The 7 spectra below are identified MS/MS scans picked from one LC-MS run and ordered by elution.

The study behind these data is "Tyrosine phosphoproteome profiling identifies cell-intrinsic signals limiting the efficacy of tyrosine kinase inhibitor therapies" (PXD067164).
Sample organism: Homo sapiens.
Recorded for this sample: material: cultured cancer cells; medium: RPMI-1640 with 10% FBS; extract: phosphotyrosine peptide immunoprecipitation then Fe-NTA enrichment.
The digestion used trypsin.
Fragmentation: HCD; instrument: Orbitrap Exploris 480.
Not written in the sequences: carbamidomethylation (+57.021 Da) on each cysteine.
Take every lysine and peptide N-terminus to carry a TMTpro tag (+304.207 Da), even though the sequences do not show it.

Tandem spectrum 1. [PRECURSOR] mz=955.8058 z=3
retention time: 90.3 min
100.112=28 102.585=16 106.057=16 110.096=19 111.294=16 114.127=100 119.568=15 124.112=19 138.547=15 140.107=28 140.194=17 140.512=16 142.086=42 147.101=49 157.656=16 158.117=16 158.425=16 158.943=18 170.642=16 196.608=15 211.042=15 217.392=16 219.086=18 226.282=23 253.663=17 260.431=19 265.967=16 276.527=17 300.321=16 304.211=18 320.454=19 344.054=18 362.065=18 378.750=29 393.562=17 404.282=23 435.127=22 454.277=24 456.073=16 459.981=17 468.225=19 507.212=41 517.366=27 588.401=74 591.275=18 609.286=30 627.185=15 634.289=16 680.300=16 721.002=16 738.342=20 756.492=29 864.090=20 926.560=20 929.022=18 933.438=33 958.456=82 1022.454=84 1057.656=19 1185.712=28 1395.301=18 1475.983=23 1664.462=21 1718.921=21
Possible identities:
1. VLAPASTLQSSY[+79.9663]QIPTENSM[+15.9949]TAR (85%)
Protein match: Desmoglein-2 (DSG2, Q14126)
Matched peaks:
100.112=28 [?] 102.585=16 [?] 106.057=16 [?] 110.096=19 [?] 111.294=16 [?] 114.127=100 [?] 119.568=15 [?] 124.112=19 [?] 138.547=15 [?] 140.107=28 [?] 140.194=17 [?] 140.512=16 [?] 142.086=42 [?] 147.101=49 [?] 157.656=16 [?] 158.117=16 [?] 158.425=16 [?] 158.943=18 [?] 170.642=16 [?] 196.608=15 [?] 211.042=15 [?] 217.392=16 [?] 219.086=18 [?] 226.282=23 [?] 253.663=17 [?] 260.431=19 [?] 265.967=16 [?] 276.527=17 [?] 300.321=16 [?] 304.211=18 [?] 320.454=19 [?] 344.054=18 [?] 362.065=18 [?] 378.750=29 [?] 393.562=17 [?] 404.282=23 [b1] 435.127=22 [?] 454.277=24 [?] 456.073=16 [?] 459.981=17 [?] 468.225=19 [?] 507.212=41 [?] 517.366=27 [b2] 588.401=74 [b3] 591.275=18 [?] 609.286=30 [?] 627.185=15 [?] 634.289=16 [?] 680.300=16 [?] 721.002=16 [?] 738.342=20 [?] 756.492=29 [b5] 864.090=20 [?] 926.560=20 [b7-H2O] 929.022=18 [?] 933.438=33 [?] 958.456=82 [y9-CH4SO] 1022.454=84 [y9] 1057.656=19 [b8] 1185.712=28 [b9] 1395.301=18 [?] 1475.983=23 [?] 1664.462=21 [?] 1718.921=21 [?]

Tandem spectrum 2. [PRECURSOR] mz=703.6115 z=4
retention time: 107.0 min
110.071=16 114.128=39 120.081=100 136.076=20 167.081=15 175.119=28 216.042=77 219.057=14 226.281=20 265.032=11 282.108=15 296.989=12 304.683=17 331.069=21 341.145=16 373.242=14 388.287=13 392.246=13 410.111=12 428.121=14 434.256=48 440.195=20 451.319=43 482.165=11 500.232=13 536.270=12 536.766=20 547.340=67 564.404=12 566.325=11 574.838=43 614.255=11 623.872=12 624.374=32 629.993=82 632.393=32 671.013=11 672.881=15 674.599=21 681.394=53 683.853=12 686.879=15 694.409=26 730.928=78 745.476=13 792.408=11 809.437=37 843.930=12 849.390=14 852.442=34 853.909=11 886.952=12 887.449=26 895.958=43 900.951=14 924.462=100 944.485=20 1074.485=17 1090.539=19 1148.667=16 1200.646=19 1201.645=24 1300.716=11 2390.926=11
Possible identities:
1. ELFDDPSY[+79.9663]VNVQNLDKAR (99%)
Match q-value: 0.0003 | Protein match: SHC-transforming protein 1 (SHC1, P29353)
Matched peaks:
110.071=16 [?] 114.128=39 [?] 120.081=100 [imm. F] 136.076=20 [imm. Y] 167.081=15 [?] 175.119=28 [y1] 216.042=77 [imm. Y(ph)] 219.057=14 [?] 226.281=20 [?] 265.032=11 [?] 282.108=15 [?] 296.989=12 [?] 304.683=17 [?] 331.069=21 [int. SY[+79.9663]] 341.145=16 [?] 373.242=14 [?] 388.287=13 [?] 392.246=13 [?] 410.111=12 [int. PSY[+79.9663]-H2O] 428.121=14 [int. PSY[+79.9663]] 434.256=48 [b1] 440.195=20 [?] 451.319=43 [?] 482.165=11 [?] 500.232=13 [?] 536.270=12 [?] 536.766=20 [?] 547.340=67 [b2] 564.404=12 [?] 566.325=11 [y7-NH3 2+] 574.838=43 [y7 2+] 614.255=11 [?] 623.872=12 [?] 624.374=32 [y8 2+] 629.993=82 [y13 3+] 632.393=32 [?] 671.013=11 [?] 672.881=15 [y9-NH3 2+] 674.599=21 [?] 681.394=53 [y9 2+] 683.853=12 [?] 686.879=15 [?] 694.409=26 [b3] 730.928=78 [y10 2+] 745.476=13 [?] 792.408=11 [?] 809.437=37 [b4] 843.930=12 [y11-NH3 2+] 849.390=14 [?] 852.442=34 [y11 2+] 853.909=11 [?] 886.952=12 [y12-H2O 2+] 887.449=26 [y12-NH3 2+] 895.958=43 [y12 2+] 900.951=14 [?] 924.462=100 [b5] 944.485=20 [y13 2+] 1074.485=17 [?] 1090.539=19 [b7-H2O] 1148.667=16 [y7] 1200.646=19 [?] 1201.645=24 [?] 1300.716=11 [?] 2390.926=11 [?]

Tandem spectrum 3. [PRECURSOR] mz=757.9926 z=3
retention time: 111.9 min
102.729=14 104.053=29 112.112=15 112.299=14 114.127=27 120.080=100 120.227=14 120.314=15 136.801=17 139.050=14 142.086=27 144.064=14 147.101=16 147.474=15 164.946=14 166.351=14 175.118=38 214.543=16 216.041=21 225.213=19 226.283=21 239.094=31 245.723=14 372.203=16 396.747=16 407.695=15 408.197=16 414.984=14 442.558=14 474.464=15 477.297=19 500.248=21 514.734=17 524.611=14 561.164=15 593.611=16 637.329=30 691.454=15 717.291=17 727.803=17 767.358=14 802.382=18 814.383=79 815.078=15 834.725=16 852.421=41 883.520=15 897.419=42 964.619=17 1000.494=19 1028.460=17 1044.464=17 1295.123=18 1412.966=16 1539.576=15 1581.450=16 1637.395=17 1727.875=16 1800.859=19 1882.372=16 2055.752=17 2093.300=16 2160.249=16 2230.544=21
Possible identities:
1. TACTNFM[+15.9949]MT[+79.9663]PY[+79.9663]VVTR (90%)
2. TACTNFMM[+15.9949]T[+79.9663]PY[+79.9663]VVTR (5%)
Same sequence; the site is what is uncertain.
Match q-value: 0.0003 | Protein match: Mitogen-activated protein kinase 9 (MAPK9, P45984)
Matched peaks under the best match:
102.729=14 [?] 104.053=29 [imm. M] 112.112=15 [?] 112.299=14 [?] 114.127=27 [?] 120.080=100 [imm. F] 120.227=14 [?] 120.314=15 [?] 136.801=17 [?] 139.050=14 [?] 142.086=27 [?] 144.064=14 [?] 147.101=16 [?] 147.474=15 [?] 164.946=14 [?] 166.351=14 [?] 175.118=38 [y1] 214.543=16 [?] 216.041=21 [imm. Y(ph)] 225.213=19 [?] 226.283=21 [?] 239.094=31 [?] 245.723=14 [?] 372.203=16 [?] 396.747=16 [?] 407.695=15 [y6 2+] 408.197=16 [?] 414.984=14 [?] 442.558=14 [?] 474.464=15 [?] 477.297=19 [b2] 500.248=21 [?] 514.734=17 [y8-H3PO4 2+] 524.611=14 [?] 561.164=15 [?] 593.611=16 [?] 637.329=30 [b3] 691.454=15 [?] 717.291=17 [?] 727.803=17 [?] 767.358=14 [?] 802.382=18 [?] 814.383=79 [y6] 815.078=15 [?] 834.725=16 [?] 852.421=41 [b5] 883.520=15 [?] 897.419=42 [y7-H3PO4] 964.619=17 [?] 1000.494=19 [?] 1028.460=17 [y8-H3PO4] 1044.464=17 [?] 1295.123=18 [?] 1412.966=16 [?] 1539.576=15 [?] 1581.450=16 [?] 1637.395=17 [?] 1727.875=16 [?] 1800.859=19 [?] 1882.372=16 [?] 2055.752=17 [?] 2093.300=16 [?] 2160.249=16 [?] 2230.544=21 [?]

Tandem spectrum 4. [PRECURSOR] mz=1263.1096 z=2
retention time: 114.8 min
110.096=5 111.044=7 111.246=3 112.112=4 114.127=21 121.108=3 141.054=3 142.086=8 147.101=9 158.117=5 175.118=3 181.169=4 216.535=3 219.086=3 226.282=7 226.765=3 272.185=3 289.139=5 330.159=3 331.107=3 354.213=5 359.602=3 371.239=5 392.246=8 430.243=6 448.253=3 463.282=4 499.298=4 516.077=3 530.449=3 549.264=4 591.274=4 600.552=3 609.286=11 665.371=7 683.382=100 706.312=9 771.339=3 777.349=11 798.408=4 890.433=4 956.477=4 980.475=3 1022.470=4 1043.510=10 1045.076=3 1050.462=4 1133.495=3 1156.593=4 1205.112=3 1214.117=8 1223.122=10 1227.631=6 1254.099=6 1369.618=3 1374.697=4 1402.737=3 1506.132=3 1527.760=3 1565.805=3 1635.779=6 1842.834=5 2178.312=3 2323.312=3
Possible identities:
1. SAY[+79.9663]ALCTFALSTGDPSQPVR (99%)
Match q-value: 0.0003 | Protein match: Inosine triphosphate pyrophosphatase (ITPA, Q9BY32)
Matched peaks:
110.096=5 [?] 111.044=7 [?] 111.246=3 [?] 112.112=4 [?] 114.127=21 [?] 121.108=3 [?] 141.054=3 [?] 142.086=8 [?] 147.101=9 [?] 158.117=5 [?] 175.118=3 [y1] 181.169=4 [?] 216.535=3 [?] 219.086=3 [?] 226.282=7 [?] 226.765=3 [?] 272.185=3 [?] 289.139=5 [?] 330.159=3 [?] 331.107=3 [?] 354.213=5 [y3-NH3] 359.602=3 [?] 371.239=5 [y3] 392.246=8 [b1] 430.243=6 [?] 448.253=3 [?] 463.282=4 [b2] 499.298=4 [y4] 516.077=3 [?] 530.449=3 [?] 549.264=4 [?] 591.274=4 [?] 600.552=3 [?] 609.286=11 [?] 665.371=7 [y6-H2O] 683.382=100 [y6] 706.312=9 [b3] 771.339=3 [?] 777.349=11 [b4] 798.408=4 [y7] 890.433=4 [b5] 956.477=4 [y9] 980.475=3 [?] 1022.470=4 [a6] 1043.510=10 [y10] 1045.076=3 [?] 1050.462=4 [b6] 1133.495=3 [b7-H2O] 1156.593=4 [y11] 1205.112=3 [?] 1214.117=8 [p-H3PO4 2+] 1223.122=10 [?] 1227.631=6 [y12] 1254.099=6 [p-H2O 2+] 1369.618=3 [b9] 1374.697=4 [y13] 1402.737=3 [?] 1506.132=3 [?] 1527.760=3 [?] 1565.805=3 [?] 1635.779=6 [y15] 1842.834=5 [b14] 2178.312=3 [?] 2323.312=3 [?]

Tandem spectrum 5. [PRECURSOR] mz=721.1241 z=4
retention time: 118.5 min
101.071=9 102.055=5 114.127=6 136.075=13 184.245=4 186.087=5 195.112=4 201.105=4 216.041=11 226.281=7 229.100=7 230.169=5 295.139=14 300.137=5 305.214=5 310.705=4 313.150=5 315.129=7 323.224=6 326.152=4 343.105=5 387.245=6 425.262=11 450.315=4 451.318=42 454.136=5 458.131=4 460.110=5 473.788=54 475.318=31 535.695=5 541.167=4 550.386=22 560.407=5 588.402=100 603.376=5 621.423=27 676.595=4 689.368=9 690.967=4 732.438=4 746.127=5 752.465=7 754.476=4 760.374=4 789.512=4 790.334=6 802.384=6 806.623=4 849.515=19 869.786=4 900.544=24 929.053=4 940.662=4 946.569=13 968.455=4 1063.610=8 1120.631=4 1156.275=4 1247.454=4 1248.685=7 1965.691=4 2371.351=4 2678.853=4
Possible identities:
1. GLLPSQYGQEVY[+79.9663]DTPPMAVK (95%)
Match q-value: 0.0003 | Protein match: Breast cancer anti-estrogen resistance protein 1 (BCAR1, P56945)
Matched peaks:
101.071=9 [imm. Q] 102.055=5 [imm. E] 114.127=6 [?] 136.075=13 [imm. Y] 184.245=4 [?] 186.087=5 [int. GQ] 195.112=4 [int. PP] 201.105=4 [int. PM-CO] 216.041=11 [imm. Y(ph)] 226.281=7 [?] 229.100=7 [int. PM] 230.169=5 [?] 295.139=14 [int. PSQ-H2O] 300.137=5 [int. PMA] 305.214=5 [intact tag] 310.705=4 [?] 313.150=5 [int. PSQ] 315.129=7 [int. GQE] 323.224=6 [?] 326.152=4 [int. PPM] 343.105=5 [int. VY[+79.9663]] 387.245=6 [?] 425.262=11 [y5 2+] 450.315=4 [?] 451.318=42 [y1] 454.136=5 [?] 458.131=4 [int. VY[+79.9663]D] 460.110=5 [int. Y[+79.9663]DT] 473.788=54 [y6 2+] 475.318=31 [b2] 535.695=5 [?] 541.167=4 [?] 550.386=22 [y2] 560.407=5 [a3] 588.402=100 [b3] 603.376=5 [?] 621.423=27 [y3] 676.595=4 [?] 689.368=9 [?] 690.967=4 [?] 732.438=4 [?] 746.127=5 [?] 752.465=7 [y4] 754.476=4 [b5-H2O] 760.374=4 [?] 789.512=4 [?] 790.334=6 [?] 802.384=6 [?] 806.623=4 [?] 849.515=19 [y5] 869.786=4 [?] 900.544=24 [b6] 929.053=4 [?] 940.662=4 [?] 946.569=13 [y6] 968.455=4 [?] 1063.610=8 [b7] 1120.631=4 [b8] 1156.275=4 [?] 1247.454=4 [?] 1248.685=7 [b9] 1965.691=4 [?] 2371.351=4 [?] 2678.853=4 [?]

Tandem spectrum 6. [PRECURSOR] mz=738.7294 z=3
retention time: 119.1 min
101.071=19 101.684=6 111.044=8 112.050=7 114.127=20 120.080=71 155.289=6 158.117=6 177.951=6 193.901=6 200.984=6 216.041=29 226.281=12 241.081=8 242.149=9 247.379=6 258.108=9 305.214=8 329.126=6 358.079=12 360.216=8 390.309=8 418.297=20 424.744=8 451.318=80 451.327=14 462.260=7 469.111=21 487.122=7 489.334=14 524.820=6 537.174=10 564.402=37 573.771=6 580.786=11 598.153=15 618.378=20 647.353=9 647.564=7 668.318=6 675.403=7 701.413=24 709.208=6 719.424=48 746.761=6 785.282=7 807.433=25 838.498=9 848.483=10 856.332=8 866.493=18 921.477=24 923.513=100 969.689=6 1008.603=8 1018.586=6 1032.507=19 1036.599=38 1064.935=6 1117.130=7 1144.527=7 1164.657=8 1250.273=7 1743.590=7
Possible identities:
1. IAETFGLQENY[+79.9663]IK (99%)
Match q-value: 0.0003 | Protein match: NEDD8 ultimate buster 1 (NUB1, Q9Y5A7)
Matched peaks:
101.071=19 [imm. Q] 101.684=6 [?] 111.044=8 [?] 112.050=7 [?] 114.127=20 [?] 120.080=71 [imm. F] 155.289=6 [?] 158.117=6 [?] 177.951=6 [?] 193.901=6 [?] 200.984=6 [?] 216.041=29 [imm. Y(ph)] 226.281=12 [?] 241.081=8 [?] 242.149=9 [int. LQ] 247.379=6 [?] 258.108=9 [int. QE] 305.214=8 [intact tag] 329.126=6 [?] 358.079=12 [int. NY[+79.9663]] 360.216=8 [?] 390.309=8 [?] 418.297=20 [b1] 424.744=8 [?] 451.318=80 [y1] 451.327=14 [?] 462.260=7 [?] 469.111=21 [int. ENY[+79.9663]-H2O] 487.122=7 [int. ENY[+79.9663]] 489.334=14 [b2] 524.820=6 [?] 537.174=10 [?] 564.402=37 [y2] 573.771=6 [?] 580.786=11 [y6-H2O 2+] 598.153=15 [?] 618.378=20 [b3] 647.353=9 [?] 647.564=7 [?] 668.318=6 [?] 675.403=7 [?] 701.413=24 [b4-H2O] 709.208=6 [?] 719.424=48 [b4] 746.761=6 [?] 785.282=7 [?] 807.433=25 [y3] 838.498=9 [a5] 848.483=10 [b5-H2O] 856.332=8 [?] 866.493=18 [b5] 921.477=24 [y4] 923.513=100 [b6] 969.689=6 [?] 1008.603=8 [a7] 1018.586=6 [b7-H2O] 1032.507=19 [y5-H2O] 1036.599=38 [b7] 1064.935=6 [?] 1117.130=7 [?] 1144.527=7 [?] 1164.657=8 [b8] 1250.273=7 [?] 1743.590=7 [?]

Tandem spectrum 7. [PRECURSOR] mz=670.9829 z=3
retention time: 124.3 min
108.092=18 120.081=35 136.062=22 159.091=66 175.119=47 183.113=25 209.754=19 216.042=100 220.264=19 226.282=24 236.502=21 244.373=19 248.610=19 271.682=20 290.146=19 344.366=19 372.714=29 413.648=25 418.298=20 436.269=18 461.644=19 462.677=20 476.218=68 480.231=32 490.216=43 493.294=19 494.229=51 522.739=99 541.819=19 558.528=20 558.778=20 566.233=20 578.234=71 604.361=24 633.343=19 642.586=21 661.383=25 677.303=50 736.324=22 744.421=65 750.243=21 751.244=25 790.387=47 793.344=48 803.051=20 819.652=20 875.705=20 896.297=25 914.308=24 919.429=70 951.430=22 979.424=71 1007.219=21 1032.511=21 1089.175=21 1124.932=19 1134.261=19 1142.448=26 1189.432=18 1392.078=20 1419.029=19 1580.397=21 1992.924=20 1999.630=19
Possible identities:
1. TSY[+79.9663]GWIEIVGCADR (99%)
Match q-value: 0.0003 | Protein match: Glycine--tRNA ligase (GARS1, P41250)
Matched peaks:
108.092=18 [?] 120.081=35 [?] 136.062=22 [?] 159.091=66 [imm. W] 175.119=47 [y1] 183.113=25 [?] 209.754=19 [?] 216.042=100 [imm. Y(ph)] 220.264=19 [?] 226.282=24 [?] 236.502=21 [?] 244.373=19 [?] 248.610=19 [?] 271.682=20 [?] 290.146=19 [y2] 344.366=19 [?] 372.714=29 [?] 413.648=25 [?] 418.298=20 [?] 436.269=18 [?] 461.644=19 [?] 462.677=20 [?] 476.218=68 [?] 480.231=32 [?] 490.216=43 [?] 493.294=19 [b2] 494.229=51 [?] 522.739=99 [?] 541.819=19 [?] 558.528=20 [?] 558.778=20 [?] 566.233=20 [?] 578.234=71 [y5] 604.361=24 [?] 633.343=19 [?] 642.586=21 [?] 661.383=25 [?] 677.303=50 [y6] 736.324=22 [b3] 744.421=65 [?] 750.243=21 [?] 751.244=25 [?] 790.387=47 [y7] 793.344=48 [b4] 803.051=20 [?] 819.652=20 [?] 875.705=20 [?] 896.297=25 [?] 914.308=24 [?] 919.429=70 [y8] 951.430=22 [a5] 979.424=71 [b5] 1007.219=21 [?] 1032.511=21 [y9] 1089.175=21 [?] 1124.932=19 [?] 1134.261=19 [?] 1142.448=26 [?] 1189.432=18 [?] 1392.078=20 [?] 1419.029=19 [?] 1580.397=21 [?] 1992.924=20 [?] 1999.630=19 [?]